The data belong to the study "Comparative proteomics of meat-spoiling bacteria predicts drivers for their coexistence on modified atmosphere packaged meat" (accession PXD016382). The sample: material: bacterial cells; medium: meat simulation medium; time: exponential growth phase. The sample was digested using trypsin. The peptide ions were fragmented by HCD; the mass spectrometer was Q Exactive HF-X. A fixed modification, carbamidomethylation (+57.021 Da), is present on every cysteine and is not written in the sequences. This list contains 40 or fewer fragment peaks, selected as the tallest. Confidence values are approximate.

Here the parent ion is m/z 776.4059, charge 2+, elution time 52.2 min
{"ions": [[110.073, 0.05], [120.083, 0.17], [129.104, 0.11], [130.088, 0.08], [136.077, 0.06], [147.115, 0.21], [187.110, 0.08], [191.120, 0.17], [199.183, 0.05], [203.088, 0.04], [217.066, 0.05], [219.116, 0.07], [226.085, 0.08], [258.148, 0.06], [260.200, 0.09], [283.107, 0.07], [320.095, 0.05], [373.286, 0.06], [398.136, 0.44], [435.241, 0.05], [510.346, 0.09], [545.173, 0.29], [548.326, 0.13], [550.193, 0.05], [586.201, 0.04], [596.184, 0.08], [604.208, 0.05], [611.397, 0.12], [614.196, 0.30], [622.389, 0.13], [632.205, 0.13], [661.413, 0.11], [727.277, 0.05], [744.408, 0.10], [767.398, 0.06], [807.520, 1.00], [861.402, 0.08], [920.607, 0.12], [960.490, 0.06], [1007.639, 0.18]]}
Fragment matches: 147.115 y1, 260.200 y2, 373.286 y3, 510.346 y4, 611.397 y5, 807.520 y7, 920.607 y8, 1007.639 y9, 226.085 b3, 283.107 b4, 398.136 b5, 545.173 b6, 632.205 b7, 129.104 y1-18, 130.088 y1-17, 614.196 b7-18, 727.277 b8-18, 604.208 a7, 744.408 p-64^2, 767.398 p-18^2, 320.095 int. GDM(ox), 435.241 int. PVTH, 548.326 int. PVTHL, 661.413 int. PVTHLL, 110.073 immonium H
Top hit: AN(-nh3)GGDM(ox)SLPVTHLLK (more likely than not, 70%)
Neutral mass: 1550.797 Da